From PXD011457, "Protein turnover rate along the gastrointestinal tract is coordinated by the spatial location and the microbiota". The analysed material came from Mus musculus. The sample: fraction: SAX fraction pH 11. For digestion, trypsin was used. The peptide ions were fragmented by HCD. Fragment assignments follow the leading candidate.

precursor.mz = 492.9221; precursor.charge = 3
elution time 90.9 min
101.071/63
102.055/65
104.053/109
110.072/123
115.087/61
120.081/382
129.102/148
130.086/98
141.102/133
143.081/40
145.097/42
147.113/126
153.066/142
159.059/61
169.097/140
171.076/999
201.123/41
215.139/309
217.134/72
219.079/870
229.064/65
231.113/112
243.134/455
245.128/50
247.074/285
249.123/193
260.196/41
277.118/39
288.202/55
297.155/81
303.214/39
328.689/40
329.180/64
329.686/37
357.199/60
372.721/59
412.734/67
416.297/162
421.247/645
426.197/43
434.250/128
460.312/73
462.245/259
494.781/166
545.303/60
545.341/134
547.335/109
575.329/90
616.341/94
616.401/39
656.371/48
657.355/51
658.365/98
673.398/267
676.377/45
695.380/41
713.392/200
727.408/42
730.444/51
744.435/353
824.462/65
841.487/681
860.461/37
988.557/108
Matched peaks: immonium Q 101.071, immonium E 102.055, immonium M 104.053, immonium F 120.081, y(1)-H2O 129.102, y(1)-NH3 130.086, PA-CO internal 141.102, y(1) 147.113, PA internal 169.097, LE-CO internal 215.139, FP-CO internal 217.134, a(2) 219.079, b(2)-H2O 229.064, LE internal 243.134, FP internal 245.128, b(2) 247.074, EF-CO internal 249.123, EF internal 277.118, PAQ internal 297.155, y(2) 303.214, y(5)-NH3++ 328.689, y(6)++ 372.721, y(7)-NH3++ 412.734, y(3) 416.297, y(7)++ 421.247, PAQE internal 426.197, y(8)++ 494.781, y(4) 545.341, y(5)-NH3 656.371, y(5) 673.398, PAQELR internal 695.380, y(6)-NH3 727.408, y(6) 744.435, y(7)-NH3 824.462, y(7) 841.487, y(8) 988.557
Rank 1: DMLEFPAQELRK
Est. probability: 99%
Other possibilities: none
Modified residues: none | Intensity explained: 67% | Cleavages seen: 9 of 11 | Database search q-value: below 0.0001 | Order taken from the database: D1-M2, L3-E4